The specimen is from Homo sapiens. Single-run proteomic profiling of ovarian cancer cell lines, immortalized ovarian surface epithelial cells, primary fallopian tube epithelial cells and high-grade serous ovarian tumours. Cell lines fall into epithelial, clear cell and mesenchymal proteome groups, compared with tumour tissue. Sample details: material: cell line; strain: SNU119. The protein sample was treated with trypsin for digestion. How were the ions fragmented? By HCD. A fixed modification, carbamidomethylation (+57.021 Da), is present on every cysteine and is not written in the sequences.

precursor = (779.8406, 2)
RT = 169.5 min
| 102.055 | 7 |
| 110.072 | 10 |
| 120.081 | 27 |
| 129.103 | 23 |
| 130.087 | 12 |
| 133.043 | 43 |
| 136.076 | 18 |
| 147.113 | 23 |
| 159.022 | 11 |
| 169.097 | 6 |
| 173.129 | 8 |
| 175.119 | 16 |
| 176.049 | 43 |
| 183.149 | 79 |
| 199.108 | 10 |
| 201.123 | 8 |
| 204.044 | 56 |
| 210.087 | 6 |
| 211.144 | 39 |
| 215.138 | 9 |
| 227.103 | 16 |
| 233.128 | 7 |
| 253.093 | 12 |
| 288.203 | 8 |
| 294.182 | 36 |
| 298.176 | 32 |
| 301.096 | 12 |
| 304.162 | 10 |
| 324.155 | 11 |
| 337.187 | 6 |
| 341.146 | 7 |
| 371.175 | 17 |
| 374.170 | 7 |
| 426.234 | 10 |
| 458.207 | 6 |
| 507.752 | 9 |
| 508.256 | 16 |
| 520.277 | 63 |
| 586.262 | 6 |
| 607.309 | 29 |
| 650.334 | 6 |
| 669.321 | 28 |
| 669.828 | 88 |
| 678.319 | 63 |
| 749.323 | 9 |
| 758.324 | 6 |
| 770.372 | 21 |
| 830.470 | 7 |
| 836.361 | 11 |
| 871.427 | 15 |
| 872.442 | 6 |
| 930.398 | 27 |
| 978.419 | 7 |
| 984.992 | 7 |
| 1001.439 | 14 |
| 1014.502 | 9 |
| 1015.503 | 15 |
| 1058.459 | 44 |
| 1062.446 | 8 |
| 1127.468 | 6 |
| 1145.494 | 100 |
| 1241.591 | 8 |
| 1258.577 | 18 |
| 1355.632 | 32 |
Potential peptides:
1) [+43.0058]-CPLSGACYSPEFK, confident
Elemental formula: C67H99N17O22S2; Calculated monoisotopic mass: 1557.6592 Da; Error: +4.8 ppm; Explained intensity: 70%; Order taken from the database: P10-E11
Fragment annotation:
| 102.055 | 7 | imm E
| 110.072 | 10 | n/a
| 120.081 | 27 | imm F
| 129.103 | 23 | y1-H2O
| 130.087 | 12 | y1-NH3
| 133.043 | 43 | imm C(cam)
| 136.076 | 18 | imm Y
| 147.113 | 23 | y1
| 159.022 | 11 | n/a
| 169.097 | 6 | n/a
| 173.129 | 8 | int LS-CO
| 175.119 | 16 | n/a
| 176.049 | 43 | a1
| 183.149 | 79 | int PL-CO
| 199.108 | 10 | int PE-CO
| 201.123 | 8 | int LS
| 204.044 | 56 | b1
| 210.087 | 6 | n/a
| 211.144 | 39 | int PL
| 215.138 | 9 | n/a
| 227.103 | 16 | int PE
| 233.128 | 7 | n/a
| 253.093 | 12 | n/a
| 288.203 | 8 | n/a
| 294.182 | 36 | y2
| 298.176 | 32 | int PLS
| 301.096 | 12 | b2
| 304.162 | 10 | n/a
| 324.155 | 11 | n/a
| 337.187 | 6 | n/a
| 341.146 | 7 | n/a
| 371.175 | 17 | n/a
| 374.170 | 7 | int PEF
| 426.234 | 10 | int PLSGA
| 458.207 | 6 | n/a
| 507.752 | 9 | n/a
| 508.256 | 16 | n/a
| 520.277 | 63 | y4
| 586.262 | 6 | int PLSGAC
| 607.309 | 29 | y5
| 650.334 | 6 | n/a
| 669.321 | 28 | n/a
| 669.828 | 88 | n/a
| 678.319 | 63 | y12++
| 749.323 | 9 | n/a
| 758.324 | 6 | n/a
| 770.372 | 21 | y6
| 830.470 | 7 | n/a
| 836.361 | 11 | n/a
| 871.427 | 15 | n/a
| 872.442 | 6 | n/a
| 930.398 | 27 | y7
| 978.419 | 7 | n/a
| 984.992 | 7 | n/a
| 1001.439 | 14 | y8
| 1014.502 | 9 | n/a
| 1015.503 | 15 | n/a
| 1058.459 | 44 | y9
| 1062.446 | 8 | n/a
| 1127.468 | 6 | n/a
| 1145.494 | 100 | y10
| 1241.591 | 8 | n/a
| 1258.577 | 18 | y11
| 1355.632 | 32 | y12